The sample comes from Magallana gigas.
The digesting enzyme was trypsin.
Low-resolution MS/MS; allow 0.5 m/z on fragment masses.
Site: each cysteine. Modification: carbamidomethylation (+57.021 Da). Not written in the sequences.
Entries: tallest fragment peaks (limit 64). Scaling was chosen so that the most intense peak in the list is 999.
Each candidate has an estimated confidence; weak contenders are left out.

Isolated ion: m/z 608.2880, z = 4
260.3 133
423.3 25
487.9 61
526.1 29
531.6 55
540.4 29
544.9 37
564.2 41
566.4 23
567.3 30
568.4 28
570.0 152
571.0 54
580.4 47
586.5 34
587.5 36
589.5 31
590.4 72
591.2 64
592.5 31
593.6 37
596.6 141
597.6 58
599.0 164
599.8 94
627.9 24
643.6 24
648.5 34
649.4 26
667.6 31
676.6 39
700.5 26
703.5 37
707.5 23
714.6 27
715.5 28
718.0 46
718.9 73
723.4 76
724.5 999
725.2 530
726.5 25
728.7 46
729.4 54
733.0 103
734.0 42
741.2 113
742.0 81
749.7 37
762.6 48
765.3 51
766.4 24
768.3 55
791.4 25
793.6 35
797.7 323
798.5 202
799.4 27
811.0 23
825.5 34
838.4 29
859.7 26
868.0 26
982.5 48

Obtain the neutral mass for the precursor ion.
By the relation M = (m/z − 1.00728) × 4, M is 2429.123 Da.

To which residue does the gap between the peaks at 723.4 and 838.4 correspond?
The gap equals 115.0 and corresponds to aspartate (D), which has a residue mass of 115.0.

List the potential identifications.
HADINGDDKLDFDEWRQDLK (99%)

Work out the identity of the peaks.
y2 260.3
y13 3+ 570.0
b7 723.4
b18 3+ 724.5
y11 2+ 733.0
b8 838.4

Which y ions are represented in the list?
y2, y11 and y13.

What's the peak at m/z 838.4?
m/z: 838.4 | Ion: b8 | Description: the first 8 residues (HADINGDD), charge 1+